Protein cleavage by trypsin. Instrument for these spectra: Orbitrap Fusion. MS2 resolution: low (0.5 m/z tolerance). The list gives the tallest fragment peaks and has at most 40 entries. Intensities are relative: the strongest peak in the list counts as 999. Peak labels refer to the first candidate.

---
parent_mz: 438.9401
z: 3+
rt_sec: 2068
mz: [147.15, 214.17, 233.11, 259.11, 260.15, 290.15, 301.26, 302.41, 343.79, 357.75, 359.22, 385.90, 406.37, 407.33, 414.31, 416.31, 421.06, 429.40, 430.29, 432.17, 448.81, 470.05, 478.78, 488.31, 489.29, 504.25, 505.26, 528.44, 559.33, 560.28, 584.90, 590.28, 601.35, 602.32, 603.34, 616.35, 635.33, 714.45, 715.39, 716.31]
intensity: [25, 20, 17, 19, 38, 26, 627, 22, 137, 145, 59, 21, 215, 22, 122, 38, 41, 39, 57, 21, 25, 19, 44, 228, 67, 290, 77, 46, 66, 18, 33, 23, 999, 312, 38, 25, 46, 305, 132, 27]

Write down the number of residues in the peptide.
11 amino acid residues.

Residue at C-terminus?
K, lysine.

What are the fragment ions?
601.35 y5 or b5, 301.26 b5++ or y5++, 714.45 y6, 504.25 b4, 488.31 y4, 406.37 y7++, 357.75 y6++ or b6++, 715.39 y6 M+1, 414.31 b7++, 505.26 b4 M+1, 489.29 y4 M+1, 359.22 y3, 528.44 b9++, 478.78 b8++, 260.15 y2, 147.15 y1

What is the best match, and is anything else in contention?
KFDLPIIEVIK
Probability: 99%

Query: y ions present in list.
y1, y2, y3, y4, y6 and y7.

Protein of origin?
Leucine--tRNA ligase (leuS, A0ABT5UUW2), residues 354 to 364.

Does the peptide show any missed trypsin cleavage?
Yes, 1; the enzyme did not cut after K1.

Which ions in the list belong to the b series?
b4, b7, b8 and b9.